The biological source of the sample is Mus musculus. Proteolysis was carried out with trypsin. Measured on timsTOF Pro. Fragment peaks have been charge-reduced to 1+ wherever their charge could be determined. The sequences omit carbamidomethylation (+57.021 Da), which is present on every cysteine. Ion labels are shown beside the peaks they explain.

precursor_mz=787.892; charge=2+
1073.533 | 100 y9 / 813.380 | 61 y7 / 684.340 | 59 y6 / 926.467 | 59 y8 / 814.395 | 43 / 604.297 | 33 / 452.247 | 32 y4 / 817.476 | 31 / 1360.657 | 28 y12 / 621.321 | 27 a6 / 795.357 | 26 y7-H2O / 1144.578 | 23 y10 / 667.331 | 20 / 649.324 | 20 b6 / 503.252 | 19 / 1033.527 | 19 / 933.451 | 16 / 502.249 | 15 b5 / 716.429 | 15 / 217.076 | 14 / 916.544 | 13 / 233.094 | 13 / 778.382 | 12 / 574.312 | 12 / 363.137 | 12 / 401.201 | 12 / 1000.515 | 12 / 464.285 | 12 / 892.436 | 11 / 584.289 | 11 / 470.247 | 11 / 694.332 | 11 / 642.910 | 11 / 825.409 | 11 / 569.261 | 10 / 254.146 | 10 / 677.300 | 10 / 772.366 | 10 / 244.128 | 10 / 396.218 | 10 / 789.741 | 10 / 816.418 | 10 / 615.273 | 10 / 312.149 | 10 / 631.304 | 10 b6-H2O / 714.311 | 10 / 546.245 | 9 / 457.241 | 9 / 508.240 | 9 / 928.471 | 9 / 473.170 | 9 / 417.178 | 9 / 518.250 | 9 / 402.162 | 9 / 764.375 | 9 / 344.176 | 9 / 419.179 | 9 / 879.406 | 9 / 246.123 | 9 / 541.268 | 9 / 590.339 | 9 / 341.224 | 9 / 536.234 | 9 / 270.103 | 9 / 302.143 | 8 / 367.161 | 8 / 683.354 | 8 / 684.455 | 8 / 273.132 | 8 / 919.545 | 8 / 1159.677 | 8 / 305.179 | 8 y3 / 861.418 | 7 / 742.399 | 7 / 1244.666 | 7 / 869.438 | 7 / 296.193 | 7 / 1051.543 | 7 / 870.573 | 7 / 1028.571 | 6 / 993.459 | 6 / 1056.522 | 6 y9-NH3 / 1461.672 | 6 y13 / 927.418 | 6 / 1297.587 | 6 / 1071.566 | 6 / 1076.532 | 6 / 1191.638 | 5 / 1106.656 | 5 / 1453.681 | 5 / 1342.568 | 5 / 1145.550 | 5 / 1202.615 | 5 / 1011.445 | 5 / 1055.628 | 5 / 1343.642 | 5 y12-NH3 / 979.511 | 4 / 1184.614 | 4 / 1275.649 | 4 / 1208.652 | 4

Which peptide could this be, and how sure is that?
{"LTSEAFIETMFASK": 0.99}

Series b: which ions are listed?
b5 and b6.

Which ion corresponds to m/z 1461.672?
mz=1461.672; ion=y13; description=the last 13 residues (TSEAFIETMFASK), charge 1+